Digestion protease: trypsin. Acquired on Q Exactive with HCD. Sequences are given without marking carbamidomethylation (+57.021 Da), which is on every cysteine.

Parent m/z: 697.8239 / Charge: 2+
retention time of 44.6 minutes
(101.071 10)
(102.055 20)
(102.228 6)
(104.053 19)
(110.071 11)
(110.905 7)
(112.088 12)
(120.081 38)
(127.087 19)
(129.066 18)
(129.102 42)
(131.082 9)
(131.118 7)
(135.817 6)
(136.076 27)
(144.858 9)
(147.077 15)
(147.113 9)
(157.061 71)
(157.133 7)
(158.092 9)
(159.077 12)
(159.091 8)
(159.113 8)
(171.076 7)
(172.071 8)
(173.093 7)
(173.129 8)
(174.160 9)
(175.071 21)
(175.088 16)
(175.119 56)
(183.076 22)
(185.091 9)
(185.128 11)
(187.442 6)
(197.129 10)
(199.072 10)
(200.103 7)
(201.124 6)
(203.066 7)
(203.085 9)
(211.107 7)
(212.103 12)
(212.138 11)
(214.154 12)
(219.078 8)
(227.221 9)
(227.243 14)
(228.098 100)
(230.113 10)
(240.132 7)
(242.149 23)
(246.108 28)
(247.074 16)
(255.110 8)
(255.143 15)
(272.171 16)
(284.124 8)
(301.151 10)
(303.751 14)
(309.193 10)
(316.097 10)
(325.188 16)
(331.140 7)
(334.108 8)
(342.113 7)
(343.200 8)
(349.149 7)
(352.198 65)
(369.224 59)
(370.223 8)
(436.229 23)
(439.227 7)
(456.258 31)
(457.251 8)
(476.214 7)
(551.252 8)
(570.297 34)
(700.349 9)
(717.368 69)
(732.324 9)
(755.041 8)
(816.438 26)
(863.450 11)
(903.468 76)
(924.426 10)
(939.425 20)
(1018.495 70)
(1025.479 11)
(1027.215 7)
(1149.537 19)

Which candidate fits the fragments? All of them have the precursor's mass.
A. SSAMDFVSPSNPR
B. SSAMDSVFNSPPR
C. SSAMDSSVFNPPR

Option B, SSAMDSVFNSPPR.

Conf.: very strong
Peak identities: immonium M = 104.053, immonium R-NH3 = 112.088, immonium F = 120.081, int(SA-CO) = 131.082, a2 = 147.077, b2-H2O = 157.061, y1-NH3 = 158.092, int(SA) = 159.077, b2 = 175.071, int(AM-CO) = 175.088, y1 = 175.119, int(SP) = 185.091, int(DS) = 203.066, int(AM) = 203.085, int(MD-CO) = 219.078, b3-H2O = 228.098, b3 = 246.108, int(MD) = 247.074, y2-NH3 = 255.143, y2 = 272.171, int(MDS-H2O) = 316.097, int(FNS-H2O) = 331.140, int(MDS) = 334.108, int(FNS) = 349.149, y3-NH3 = 352.198, y3 = 369.224, y4-NH3 = 439.227, y4 = 456.258, y5 = 570.297, y6 = 717.368, y7 = 816.438, y8 = 903.468, y9 = 1018.495, y10 = 1149.537